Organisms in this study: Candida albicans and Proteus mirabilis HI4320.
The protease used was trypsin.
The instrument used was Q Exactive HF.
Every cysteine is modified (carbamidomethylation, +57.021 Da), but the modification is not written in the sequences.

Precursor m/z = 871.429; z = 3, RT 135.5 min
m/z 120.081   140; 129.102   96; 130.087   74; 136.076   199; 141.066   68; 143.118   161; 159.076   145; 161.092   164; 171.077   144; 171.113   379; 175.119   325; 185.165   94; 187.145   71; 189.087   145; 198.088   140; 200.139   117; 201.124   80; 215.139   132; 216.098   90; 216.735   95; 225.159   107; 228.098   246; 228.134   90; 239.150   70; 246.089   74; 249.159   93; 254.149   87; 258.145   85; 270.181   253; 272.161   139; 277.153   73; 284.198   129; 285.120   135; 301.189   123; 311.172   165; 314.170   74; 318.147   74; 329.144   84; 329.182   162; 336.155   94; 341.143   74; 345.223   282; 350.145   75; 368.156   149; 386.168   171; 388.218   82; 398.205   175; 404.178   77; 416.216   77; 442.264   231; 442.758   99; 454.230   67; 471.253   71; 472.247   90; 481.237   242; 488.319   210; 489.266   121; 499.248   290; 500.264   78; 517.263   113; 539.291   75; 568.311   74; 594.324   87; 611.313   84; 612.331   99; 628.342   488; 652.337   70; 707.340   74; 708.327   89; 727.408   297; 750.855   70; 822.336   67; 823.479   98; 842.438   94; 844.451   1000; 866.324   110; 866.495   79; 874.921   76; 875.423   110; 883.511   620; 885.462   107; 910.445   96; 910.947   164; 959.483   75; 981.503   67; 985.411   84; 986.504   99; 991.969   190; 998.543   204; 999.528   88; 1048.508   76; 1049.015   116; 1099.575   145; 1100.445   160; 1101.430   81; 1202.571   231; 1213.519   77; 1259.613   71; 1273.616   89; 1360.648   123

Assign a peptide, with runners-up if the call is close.
  TSGTGLLYATFSHYDDVRPGEIGR | 0.99

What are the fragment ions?
imm F 120.081, imm Y 136.076, a(2) 161.092, b(2)-H2O 171.077, y(1) 175.119, b(2) 189.087, int. GTG-H2O 198.088, int. GTG 216.098, b(3)-H2O 228.098, int. TGL-H2O 254.149, int. TGL 272.161, int. GLL 284.198, int. YAT-H2O 318.147, b(4)-H2O 329.144, int. GTGL 329.182, int. YAT 336.155, y(3) 345.223, b(5)-H2O 386.168, b(5) 404.178, y(8)++ 442.264, int. PGEIG 454.230, a(6) 489.266, b(6)-H2O 499.248, b(6) 517.263, y(6)-NH3 611.313, b(7)-H2O 612.331, y(6) 628.342, y(12)++ 707.340, y(13)++ 750.855, y(8)-NH3 866.495, y(15)++ 874.921, y(15)++ isotope 875.423, y(8) 883.511, y(16)++ 910.445, y(16)++ isotope 910.947, y(9)-NH3 981.503, y(17)++ 991.969, y(9) 998.543, y(18)++ 1048.508, y(18)++ isotope 1049.015, y(11)-NH3 1259.613

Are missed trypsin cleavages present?
Zero.